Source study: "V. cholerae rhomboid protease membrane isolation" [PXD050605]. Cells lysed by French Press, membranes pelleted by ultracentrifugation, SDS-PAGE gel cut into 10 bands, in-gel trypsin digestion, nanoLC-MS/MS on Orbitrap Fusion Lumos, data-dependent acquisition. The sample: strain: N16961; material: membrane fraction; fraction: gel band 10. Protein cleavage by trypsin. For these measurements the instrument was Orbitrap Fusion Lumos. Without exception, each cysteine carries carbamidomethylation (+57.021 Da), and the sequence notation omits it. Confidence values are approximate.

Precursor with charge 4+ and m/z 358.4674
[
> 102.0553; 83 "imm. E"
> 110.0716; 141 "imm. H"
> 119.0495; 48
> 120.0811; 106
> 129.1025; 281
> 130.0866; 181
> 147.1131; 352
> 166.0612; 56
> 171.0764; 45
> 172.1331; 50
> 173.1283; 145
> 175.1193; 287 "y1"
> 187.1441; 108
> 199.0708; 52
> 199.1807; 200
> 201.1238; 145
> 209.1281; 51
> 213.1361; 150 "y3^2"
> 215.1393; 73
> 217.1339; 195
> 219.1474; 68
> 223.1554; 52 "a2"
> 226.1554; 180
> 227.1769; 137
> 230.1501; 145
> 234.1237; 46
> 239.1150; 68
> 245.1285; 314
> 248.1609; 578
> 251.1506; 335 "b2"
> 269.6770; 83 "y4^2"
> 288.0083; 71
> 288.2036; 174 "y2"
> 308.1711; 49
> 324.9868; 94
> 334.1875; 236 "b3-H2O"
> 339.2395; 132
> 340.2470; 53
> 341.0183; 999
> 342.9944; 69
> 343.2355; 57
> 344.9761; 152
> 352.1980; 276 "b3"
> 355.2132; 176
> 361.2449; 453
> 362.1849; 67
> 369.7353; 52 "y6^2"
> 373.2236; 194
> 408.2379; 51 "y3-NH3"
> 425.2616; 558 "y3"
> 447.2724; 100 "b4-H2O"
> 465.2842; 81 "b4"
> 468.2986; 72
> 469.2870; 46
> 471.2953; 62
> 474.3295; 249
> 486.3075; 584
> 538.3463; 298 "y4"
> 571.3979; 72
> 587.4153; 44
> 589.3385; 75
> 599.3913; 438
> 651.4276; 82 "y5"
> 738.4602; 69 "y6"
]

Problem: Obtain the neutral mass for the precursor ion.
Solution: 1429.840 Da, i.e. (m/z − 1.00728) × 4.

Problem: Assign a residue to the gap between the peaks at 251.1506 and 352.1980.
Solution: For a gap of 101.0474, the match is threonine (T), with residue mass 101.0477.

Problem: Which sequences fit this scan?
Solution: IHTLVESLIHLR (confident, 99%)